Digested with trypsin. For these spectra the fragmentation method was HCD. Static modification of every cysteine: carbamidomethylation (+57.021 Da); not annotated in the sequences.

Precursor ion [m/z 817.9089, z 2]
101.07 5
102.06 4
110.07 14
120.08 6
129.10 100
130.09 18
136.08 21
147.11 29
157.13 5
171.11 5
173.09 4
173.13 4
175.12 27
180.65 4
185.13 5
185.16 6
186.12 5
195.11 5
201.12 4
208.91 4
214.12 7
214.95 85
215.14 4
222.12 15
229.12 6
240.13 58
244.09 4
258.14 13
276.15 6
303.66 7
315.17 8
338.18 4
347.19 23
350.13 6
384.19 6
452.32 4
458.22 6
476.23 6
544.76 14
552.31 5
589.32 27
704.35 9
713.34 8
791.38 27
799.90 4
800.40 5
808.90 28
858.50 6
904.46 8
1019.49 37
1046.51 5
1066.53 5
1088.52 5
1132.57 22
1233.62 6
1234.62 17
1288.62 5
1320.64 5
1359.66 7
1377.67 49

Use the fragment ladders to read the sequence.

The precursor ion at m/z 817.9089 carries charge 2+, so its neutral mass is 1633.803 Da.

y ions read from the C-terminal end; the starting point is water plus a proton (19.018):
y1 147.11: +128.09 = K
y2 276.15: +129.04 = E
y3 347.19: +71.04 = A
y4 476.23: +129.04 = E
y5 589.32: +113.09 = L/I
y6 704.35: +115.03 = D
y7 791.38: +87.03 = S
y8 904.46: +113.08 = L/I
y9 1019.49: +115.03 = D
y10 1132.57: +113.08 = L/I
y11 1233.62: +101.05 = T
y12 1320.64: +87.02 = S
y13 1377.67: +57.03 = G
The gap from the last y ion to the whole peptide (MH+) is 257.14, which corresponds to a mass that would fit E + K, or R + T

b ladder from the N-terminus, baseline proton = 1.007:
b2 258.14: +257.13 = a mass that would fit A + W, or E + K, or R + T
b3 315.17: +57.03 = G
b ion 1046.51: +731.34 = a gap, not read here
b ion 1288.62: +242.11 = a mass that would fit E + L/I, or N + Q
b ion 1359.66: +71.04 = A
The last b ion falls 257.14 short of MH+ minus water, which corresponds to a mass that would fit E + K, or R + T

Sequence with mass gaps: [gap 257.13]GSTLDLSDLEAEK. L stands for leucine or isoleucine, which have the same mass.

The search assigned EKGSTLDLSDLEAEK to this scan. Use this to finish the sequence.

- EK: calculated 257.138, observed 257.13
The whole peptide comes to 1633.805 Da, against 1633.803 measured.

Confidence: very high, 99%
Annotated peaks:
y1+ 147.11
y2+ 276.15
y3+ 347.19
y4+ 476.23
y5+ 589.32
y6+ 704.35
y7+ 791.38
y8+ 904.46
y9+ 1019.49
y10+ 1132.57
y11+ 1233.62
y12+ 1320.64
y13+ 1377.67
b2+ 258.14
b3+ 315.17
b10+ 1046.51
b12+ 1288.62
b13+ 1359.66
y1-H2O+ 129.10
y1-NH3+ 130.09
y4-H2O+ 458.22
b2-H2O+ 240.13
b4-H2O+ 384.19
b7-H2O+ 713.34
a1+ 102.06
parent-H2O++ 808.90
int(LS-CO) 173.13
int(KG) 186.12
int(LS) 201.12
int(TL) 215.14
int(LD) 229.12